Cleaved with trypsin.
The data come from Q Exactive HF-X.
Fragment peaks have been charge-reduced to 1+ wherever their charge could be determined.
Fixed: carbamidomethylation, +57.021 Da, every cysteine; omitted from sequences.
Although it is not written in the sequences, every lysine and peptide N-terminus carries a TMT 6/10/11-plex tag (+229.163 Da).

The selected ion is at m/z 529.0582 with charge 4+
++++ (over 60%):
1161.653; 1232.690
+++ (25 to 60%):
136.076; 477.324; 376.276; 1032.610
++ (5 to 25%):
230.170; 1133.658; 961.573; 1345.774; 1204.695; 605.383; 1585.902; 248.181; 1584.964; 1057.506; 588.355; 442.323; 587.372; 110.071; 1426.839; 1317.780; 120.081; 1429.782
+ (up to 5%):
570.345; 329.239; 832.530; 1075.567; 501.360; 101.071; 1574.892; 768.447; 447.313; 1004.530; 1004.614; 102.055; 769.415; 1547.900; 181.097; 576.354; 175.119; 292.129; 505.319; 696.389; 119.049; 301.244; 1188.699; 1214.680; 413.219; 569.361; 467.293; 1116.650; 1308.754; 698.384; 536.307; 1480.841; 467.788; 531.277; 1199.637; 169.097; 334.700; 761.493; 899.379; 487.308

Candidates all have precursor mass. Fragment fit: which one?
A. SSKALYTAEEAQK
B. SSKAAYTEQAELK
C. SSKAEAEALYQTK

C, i.e. SSKAEAEALYQTK. Matched b and y ions by option: 3 for A, 3 for B and 11 for C.

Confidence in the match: 0.99
Identified fragments:
101.07,imm Q
102.06,imm E
136.08,imm Y
230.17,cleaved tag
292.13,int YQ
376.28,y1+
477.32,y2+
587.37,y3-H2O+
588.36,y3-NH3+
605.38,y3+
761.49,b3+
768.45,y4+
832.53,b4+
961.57,b5+
1004.61,a6+
1032.61,b6+
1133.66,a7+
1161.65,b7+
1204.70,a8+
1214.68,b8-H2O+
1232.69,b8+
1317.78,a9+
1345.77,b9+